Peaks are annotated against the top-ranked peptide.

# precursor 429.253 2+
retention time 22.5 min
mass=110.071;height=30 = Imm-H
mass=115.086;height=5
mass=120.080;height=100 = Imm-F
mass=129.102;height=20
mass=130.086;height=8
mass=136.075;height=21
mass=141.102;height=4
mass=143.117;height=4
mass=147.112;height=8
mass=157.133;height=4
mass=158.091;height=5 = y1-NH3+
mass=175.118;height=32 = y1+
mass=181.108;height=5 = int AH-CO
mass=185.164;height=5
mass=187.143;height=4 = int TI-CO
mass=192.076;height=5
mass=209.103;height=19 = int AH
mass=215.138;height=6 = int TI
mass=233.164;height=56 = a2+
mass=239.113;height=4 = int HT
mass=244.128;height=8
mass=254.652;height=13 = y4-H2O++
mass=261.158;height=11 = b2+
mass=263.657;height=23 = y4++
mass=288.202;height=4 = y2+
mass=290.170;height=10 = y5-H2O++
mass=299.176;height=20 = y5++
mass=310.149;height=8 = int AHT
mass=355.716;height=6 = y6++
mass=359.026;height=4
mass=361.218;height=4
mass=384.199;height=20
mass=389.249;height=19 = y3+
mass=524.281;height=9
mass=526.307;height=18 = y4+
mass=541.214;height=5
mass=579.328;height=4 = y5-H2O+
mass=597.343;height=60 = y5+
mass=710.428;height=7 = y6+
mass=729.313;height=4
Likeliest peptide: FIAHTIR
Est. probability: 99%
Modifications: none
Intensity explained: 77%
Bond coverage: 6 of 6
Measured neutral mass: 856.491 Da
Stretches of unproven order: none

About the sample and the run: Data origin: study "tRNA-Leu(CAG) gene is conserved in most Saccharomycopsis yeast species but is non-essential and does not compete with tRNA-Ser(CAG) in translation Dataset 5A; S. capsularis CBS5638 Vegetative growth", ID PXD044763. The sample was sourced from Saccharomycopsis capsularis. The study asks whether the tRNA-Leu(CAG) gene retained in Saccharomycopsis yeasts takes part in translation of CUG codons, which are normally read as serine. This dataset holds proteomics of S. capsularis strain CBS5638 grown vegetatively, with peptide fractions and a whole cell lysate analysed to check whether CUG sites are translated as Ser or Leu. Proteins were proteolysed with trypsin. MS/MS on Q Exactive, fragmentation by HCD.